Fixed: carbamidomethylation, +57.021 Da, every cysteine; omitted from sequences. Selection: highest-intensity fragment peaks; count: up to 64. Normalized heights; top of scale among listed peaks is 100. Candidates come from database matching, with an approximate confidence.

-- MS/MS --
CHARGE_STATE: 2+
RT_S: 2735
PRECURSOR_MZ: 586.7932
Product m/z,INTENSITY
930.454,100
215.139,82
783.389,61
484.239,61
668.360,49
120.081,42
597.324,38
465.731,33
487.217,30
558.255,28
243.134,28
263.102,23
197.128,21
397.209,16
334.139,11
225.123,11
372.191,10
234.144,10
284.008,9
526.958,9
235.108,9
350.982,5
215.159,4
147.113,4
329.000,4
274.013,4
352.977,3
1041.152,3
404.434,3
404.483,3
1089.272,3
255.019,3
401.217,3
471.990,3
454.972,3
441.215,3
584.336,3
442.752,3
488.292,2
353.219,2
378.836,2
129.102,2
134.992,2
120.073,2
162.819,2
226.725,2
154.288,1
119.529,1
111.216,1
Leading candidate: EIFDAISYSK, probability 0.50; else ELFDAISYSK, probability 0.50
The I/L forms fit the peaks equally well.
Observed mass: 1171.572 Da
Ion assignments (first sequence): 147.113 y1, 234.144 y2, 397.209 y3, 484.239 y4, 597.324 y5, 668.360 y6, 783.389 y7, 930.454 y8, 465.731 y8 2+, 243.134 b2, 129.102 y1-H2O, 225.123 b2-H2O, 372.191 b3-H2O, 487.217 b4-H2O, 558.255 b5-H2O, 215.139 a2, 235.108 int(FD-CO), 263.102 int(FD), 334.139 int(FDA), 120.081 imm F

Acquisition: Source species: Homo sapiens. Note that fragmentation was by HCD.